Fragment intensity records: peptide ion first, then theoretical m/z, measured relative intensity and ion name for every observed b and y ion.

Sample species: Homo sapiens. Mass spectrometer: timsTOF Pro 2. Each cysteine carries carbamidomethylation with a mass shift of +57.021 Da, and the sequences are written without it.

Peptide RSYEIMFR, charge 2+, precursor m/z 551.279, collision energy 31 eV
244.140 <999> <b_2>
407.204 <524> <b_3>
453.228 <256> <y_3>
536.246 <134> <b_4>
566.312 <573> <y_4>
649.330 <512> <b_5>
695.354 <889> <y_5>
780.371 <950> <b_6>
858.418 <524> <y_6>
927.439 <134> <b_7>
945.450 <585> <y_7>

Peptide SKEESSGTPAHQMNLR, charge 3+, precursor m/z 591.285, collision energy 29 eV
399.706 <79> <y_6++>
474.219 <182> <b_4>
483.751 <999> <y_8++>
533.286 <278> <y_4>
534.274 <642> <y_9++>
556.254 <380> <b_11++>
562.785 <333> <y_10++>
606.301 <357> <y_11++>
649.817 <333> <y_12++>
661.345 <198> <y_5>
714.338 <254> <y_13++>
778.860 <174> <y_14++>
798.404 <285> <y_6>
806.353 <507> <b_8>
869.441 <357> <y_7>
966.494 <452> <y_8>

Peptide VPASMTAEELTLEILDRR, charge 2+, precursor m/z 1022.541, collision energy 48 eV
331.220 <437> <y_2>
587.286 <999> <b_6>
916.408 <562> <b_9>
1015.589 <208> <y_8>
1029.492 <208> <b_10>
1372.667 <458> <b_13>

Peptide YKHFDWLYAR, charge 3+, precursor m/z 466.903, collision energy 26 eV
292.166 <325> <b_2>
409.219 <887> <y_3>
522.303 <999> <y_4>
554.272 <337> <y_8++>
576.293 <337> <b_4>
691.320 <150> <b_5>
708.383 <287> <y_5>
970.478 <125> <y_7>
990.483 <549> <b_7>
1107.537 <425> <y_8>

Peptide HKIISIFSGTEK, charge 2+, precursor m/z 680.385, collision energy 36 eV
266.161 <65> <b_2>
379.245 <999> <b_3>
434.225 <113> <y_4>
492.329 <902> <b_4>
521.257 <421> <y_5>
579.361 <302> <b_5>
668.325 <270> <y_6>
781.409 <65> <y_7>
839.514 <113> <b_7>
868.441 <421> <y_8>
926.546 <65> <b_8>
981.525 <470> <y_9>
983.567 <146> <b_9>
1084.615 <238> <b_10>
1094.609 <513> <y_10>
1222.704 <130> <y_11>

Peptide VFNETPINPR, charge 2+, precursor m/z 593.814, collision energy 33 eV
247.144 <443> <b_2>
386.215 <278> <y_3>
499.299 <384> <y_4>
591.277 <172> <b_5>
596.352 <999> <y_5>
697.399 <423> <y_6>
826.442 <384> <y_7>
940.485 <417> <y_8>
1087.553 <146> <y_9>

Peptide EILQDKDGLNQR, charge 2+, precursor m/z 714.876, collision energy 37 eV
243.134 <416> <b_2>
417.220 <319> <y_3>
530.305 <458> <y_4>
587.326 <569> <y_5>
702.353 <680> <y_6>
830.448 <541> <y_7>
842.425 <513> <b_7>
945.475 <791> <y_8>
1073.533 <999> <y_9>
1186.617 <736> <y_10>

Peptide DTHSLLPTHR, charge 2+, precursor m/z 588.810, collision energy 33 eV
312.178 <303> <y_2>
354.141 <473> <b_3>
413.226 <107> <y_3>
441.173 <410> <b_4>
510.278 <999> <y_4>
554.257 <384> <b_5>
623.362 <455> <y_5>
667.341 <116> <b_6>
736.446 <89> <y_6>
764.394 <214> <b_7>
823.478 <526> <y_7>
960.537 <437> <y_8>

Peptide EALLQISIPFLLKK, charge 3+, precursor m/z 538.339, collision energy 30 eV
314.171 <235> <b_3>
373.252 <795> <y_6++>
388.292 <612> <y_3>
473.310 <612> <y_8++>
501.376 <632> <y_4>
555.314 <102> <b_5>
648.444 <938> <y_5>
668.398 <398> <b_6>
745.497 <999> <y_6>
858.581 <224> <y_7>
945.613 <469> <y_8>
1058.697 <469> <y_9>

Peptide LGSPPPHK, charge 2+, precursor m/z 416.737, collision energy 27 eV
284.172 <104> <y_2>
381.224 <539> <y_3>
478.277 <617> <y_4>
575.330 <999> <y_5>
662.362 <269> <y_6>
719.383 <365> <y_7>

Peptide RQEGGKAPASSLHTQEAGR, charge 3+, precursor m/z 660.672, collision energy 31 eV
303.178 <514> <y_3>
364.196 <672> <b_7++>
399.696 <401> <y_7++>
412.722 <999> <b_8++>
414.210 <570> <b_3>
432.220 <672> <y_4>
448.241 <738> <b_9++>
491.757 <364> <b_10++>
535.273 <635> <b_11++>
543.270 <103> <y_10++>
591.815 <355> <b_12++>
627.315 <243> <y_12++>
656.347 <224> <b_6>
660.344 <233> <b_13++>
661.326 <532> <y_6>
662.834 <373> <y_13++>
727.385 <93> <b_7>
798.385 <140> <y_7>
895.474 <252> <b_9>
911.469 <336> <y_8>
998.501 <663> <y_9>
1182.623 <373> <b_12>
1253.623 <196> <y_12>

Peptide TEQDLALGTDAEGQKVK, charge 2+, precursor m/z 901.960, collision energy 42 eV
474.183 <847> <b_4>
559.356 <999> <y_5>
975.511 <457> <y_9>
1032.532 <779> <y_10>
1216.653 <847> <y_12>

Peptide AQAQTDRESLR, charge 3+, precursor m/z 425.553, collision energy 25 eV
200.103 <15> <b_2>
288.203 <29> <y_2>
330.693 <233> <y_5++>
375.235 <50> <y_3>
388.206 <81> <y_6++>
438.730 <135> <y_7++>
450.712 <42> <b_8++>
494.228 <56> <b_9++>
500.246 <55> <b_5>
502.760 <324> <y_8++>
504.278 <78> <y_4>
538.278 <999> <y_9++>
602.307 <160> <y_10++>
775.406 <46> <y_6>

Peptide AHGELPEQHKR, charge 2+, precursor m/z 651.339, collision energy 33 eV
266.125 <671> <b_3>
303.214 <542> <y_2>
395.167 <999> <b_4>
440.273 <71> <y_3>
508.251 <428> <b_5>
568.331 <407> <y_4>
734.347 <71> <b_7>
794.427 <164> <y_6>
907.511 <407> <y_7>
1036.553 <400> <y_8>
1093.575 <585> <y_9>
1127.559 <164> <b_10>